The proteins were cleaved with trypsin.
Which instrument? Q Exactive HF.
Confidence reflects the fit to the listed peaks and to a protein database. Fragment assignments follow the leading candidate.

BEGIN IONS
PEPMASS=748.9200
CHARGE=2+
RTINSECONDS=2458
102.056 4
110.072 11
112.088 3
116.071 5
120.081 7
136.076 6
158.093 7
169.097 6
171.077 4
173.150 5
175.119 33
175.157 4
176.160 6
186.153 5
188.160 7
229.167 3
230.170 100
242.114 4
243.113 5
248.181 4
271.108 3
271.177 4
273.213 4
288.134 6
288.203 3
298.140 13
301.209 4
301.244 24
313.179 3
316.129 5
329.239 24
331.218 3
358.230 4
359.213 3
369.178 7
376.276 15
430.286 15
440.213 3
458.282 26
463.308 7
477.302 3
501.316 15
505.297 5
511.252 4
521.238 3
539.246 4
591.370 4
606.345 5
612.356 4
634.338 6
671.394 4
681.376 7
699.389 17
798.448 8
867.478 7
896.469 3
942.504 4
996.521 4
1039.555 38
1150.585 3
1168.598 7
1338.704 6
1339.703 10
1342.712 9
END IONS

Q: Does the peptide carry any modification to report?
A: Yes, report a TMT 6/10/11-plex tag on the N-terminus.

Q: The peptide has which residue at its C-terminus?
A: Arginine (R)

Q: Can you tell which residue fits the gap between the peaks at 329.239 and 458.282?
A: The interval measures 129.043 and matches glutamate (E), residue mass 129.043.

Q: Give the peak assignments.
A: tag ion at 230.170 | y11 at 1039.555 | y1 at 175.119 | b2 at 458.282 | b1 at 329.239 | a1 at 301.244 | b5 at 699.389 | y5 at 501.316 | a2 at 430.286 | int(PAE) at 298.140 | y8 at 798.448 | y12 at 1168.598 | y1-NH3 at 158.093 | b7 at 867.478 | int(PAEA) at 369.178 | b5-H2O at 681.376 | int(PA) at 169.097 | E immonium at 102.056 | y2-NH3 at 271.177 | a5 at 671.394 | b4 at 612.356 | b8 at 996.521 | y10 at 942.504 | int(PGS) at 242.114 | int(PAEAAA) at 511.252 | int(PGSPAE) at 539.246 | R-NH3 immonium at 112.088 | int(PAEAA) at 440.213 | y12-H2O at 1150.585 | y2 at 288.203

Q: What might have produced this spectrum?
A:
* [TMT6plex]-VEPGSPAEAAALR, 0.99